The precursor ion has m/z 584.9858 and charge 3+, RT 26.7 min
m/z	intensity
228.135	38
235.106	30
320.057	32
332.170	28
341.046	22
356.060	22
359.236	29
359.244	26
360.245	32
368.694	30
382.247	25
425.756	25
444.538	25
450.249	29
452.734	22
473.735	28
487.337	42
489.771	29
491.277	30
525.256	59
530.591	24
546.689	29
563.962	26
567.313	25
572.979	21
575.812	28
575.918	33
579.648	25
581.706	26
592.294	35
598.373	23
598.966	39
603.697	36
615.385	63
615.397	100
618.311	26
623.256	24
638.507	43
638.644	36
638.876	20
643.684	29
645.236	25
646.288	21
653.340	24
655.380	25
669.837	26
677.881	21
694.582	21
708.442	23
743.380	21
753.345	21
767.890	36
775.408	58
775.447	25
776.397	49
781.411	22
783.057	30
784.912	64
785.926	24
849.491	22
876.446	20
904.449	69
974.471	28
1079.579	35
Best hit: AIGRTFEESFQKALR
Estimated probability: 90%
Share of listed intensity explained: 29%; Bond coverage: 6 of 14; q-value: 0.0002; Source protein: Carbamoyl-phosphate synthase [ammonia], mitochondrial (Cps1, Q8C196); Protein positions: 800-814; Observed mass: 1751.936 Da; Residues whose order the peaks leave open: A1-I2, G3-E7, S9-F10, A13-R15
Assigned peaks:
| m/z | ion |
|---|---|
| 359.244 | y3 |
| 452.734 | b8++ |
| 487.337 | y4 |
| 489.771 | y8++ |
| 598.373 | y5-NH3 |
| 615.397 | y5 |
| 669.837 | y11-NH3++ |
| 775.408 | b7 |
| 776.397 | y13-NH3++ |
| 781.411 | b14-NH3++ |
| 784.912 | y13++ |
| 849.491 | y7 |
| 904.449 | b8 |
| 974.471 | b9-NH3 |

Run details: The origin of the sample is Mus musculus. Sample conditions: material: liver; extract: endogenous peptide extract. Protease: none. Tandem mass spectra were obtained on timsTOF HT.